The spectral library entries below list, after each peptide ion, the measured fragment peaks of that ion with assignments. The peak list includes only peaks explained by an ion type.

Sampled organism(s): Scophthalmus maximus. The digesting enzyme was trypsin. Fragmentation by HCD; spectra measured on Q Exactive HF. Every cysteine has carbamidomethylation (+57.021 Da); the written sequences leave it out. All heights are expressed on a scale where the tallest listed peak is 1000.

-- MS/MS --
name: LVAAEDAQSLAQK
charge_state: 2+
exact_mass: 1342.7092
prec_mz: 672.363
# mz	Rel. Int.	label
129.102	173	y1-H2O
130.087	63	y1-NH3
147.113	187	y1
185.165	924	a2
213.160	616	b2
242.150	76	int(VAA)
284.197	287	b3
346.211	133	y3
459.295	70	y4
546.327	135	y5
674.383	112	y6
745.421	188	y7
860.448	354	y8
989.488	359	y9
1060.530	398	y10
1131.565	1000	y11
Match probability: 0.99